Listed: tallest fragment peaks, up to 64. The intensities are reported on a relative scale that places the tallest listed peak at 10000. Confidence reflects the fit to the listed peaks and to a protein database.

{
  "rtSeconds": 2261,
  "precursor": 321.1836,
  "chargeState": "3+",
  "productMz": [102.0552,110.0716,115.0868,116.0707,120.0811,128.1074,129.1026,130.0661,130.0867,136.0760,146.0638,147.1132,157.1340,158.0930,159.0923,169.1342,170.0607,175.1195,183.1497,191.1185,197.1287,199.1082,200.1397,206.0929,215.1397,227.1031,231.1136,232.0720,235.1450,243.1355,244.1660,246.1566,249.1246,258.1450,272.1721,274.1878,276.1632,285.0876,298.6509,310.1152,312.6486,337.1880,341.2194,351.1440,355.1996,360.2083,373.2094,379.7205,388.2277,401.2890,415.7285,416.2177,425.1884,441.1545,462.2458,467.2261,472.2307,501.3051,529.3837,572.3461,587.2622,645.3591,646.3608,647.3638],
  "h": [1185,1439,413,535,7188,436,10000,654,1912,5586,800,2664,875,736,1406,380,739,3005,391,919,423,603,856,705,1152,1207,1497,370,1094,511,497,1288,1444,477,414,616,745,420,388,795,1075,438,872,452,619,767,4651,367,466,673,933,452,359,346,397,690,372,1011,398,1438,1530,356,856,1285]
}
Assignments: 129.10 = y1-H2O | 120.08 = Imm-F | 373.21 = y3 | 147.11 = y1 | 130.09 = y1-NH3 | 572.35 = y5 | 102.06 = Imm-E | 215.14 = a2 | 501.31 = y4 | 415.73 = y7-H2O^2 | 360.21 = y6^2 | 130.07 = y2-NH3^2 | 355.20 = y3-H2O | 243.14 = b2 | 258.15 = y2-H2O | 416.22 = y7-NH3^2
Sequences that fit:
1) IEFAKPEK [99%]
Modified residues: none
Molecular formula: C45H72N10O13
Precursor mass error: +1.0 ppm
Explained intensity: 46%
Measured neutral mass: 960.529 Da
Residues whose order the peaks leave open: I1-E2, P6-E7

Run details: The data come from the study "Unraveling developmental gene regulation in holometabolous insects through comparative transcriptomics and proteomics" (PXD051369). The specimen is from Bombyx mori. Proteins were subjected to digestion with trypsin. Precursors were fragmented using HCD; instrument: Orbitrap Exploris 480.